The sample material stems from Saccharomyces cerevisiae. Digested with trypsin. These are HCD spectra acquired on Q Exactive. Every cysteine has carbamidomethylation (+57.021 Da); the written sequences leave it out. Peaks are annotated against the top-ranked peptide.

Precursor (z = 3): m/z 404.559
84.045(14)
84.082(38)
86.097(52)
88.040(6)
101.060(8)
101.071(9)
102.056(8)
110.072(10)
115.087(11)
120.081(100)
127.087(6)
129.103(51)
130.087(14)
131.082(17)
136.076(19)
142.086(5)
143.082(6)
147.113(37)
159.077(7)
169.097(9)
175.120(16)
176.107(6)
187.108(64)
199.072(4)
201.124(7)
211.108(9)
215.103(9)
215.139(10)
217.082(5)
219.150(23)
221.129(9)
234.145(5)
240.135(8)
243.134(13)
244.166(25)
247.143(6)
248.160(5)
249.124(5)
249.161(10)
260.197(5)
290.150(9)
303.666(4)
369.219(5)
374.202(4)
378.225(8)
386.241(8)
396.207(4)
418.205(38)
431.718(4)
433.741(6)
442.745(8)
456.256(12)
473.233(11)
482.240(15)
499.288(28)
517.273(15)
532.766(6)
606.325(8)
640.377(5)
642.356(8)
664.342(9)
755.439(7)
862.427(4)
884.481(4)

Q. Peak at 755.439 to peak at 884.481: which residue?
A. Between the peaks lies a gap of 129.042, matching glutamate (E), for which the residue mass is 129.043.

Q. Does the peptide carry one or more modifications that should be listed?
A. No, there is none to report.

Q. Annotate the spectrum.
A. y1 (147.11) | y5 (642.36) | y6 (755.44) | y6^2+ (378.23) | y7 (884.48) | y7^2+ (442.75) | y8^2+ (499.29) | b2 (215.10) | y1-18 (129.10) | y1-17 (130.09) | y6-18^2+ (369.22) | y7-18^2+ (433.74) | a1 (88.04) | a2 (187.11) | imm E-18 (84.05) | imm K-17 (84.08) | imm L/I (86.10) | imm E (102.06) | imm H (110.07)

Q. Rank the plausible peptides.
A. DVIEIHETKK (prob. 99%)

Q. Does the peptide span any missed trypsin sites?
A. 1 missed: after K9.

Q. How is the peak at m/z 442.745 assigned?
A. The annotation at m/z 442.745 is y7^2+, which stands for the last 7 residues (EIHETKK), charge 2+.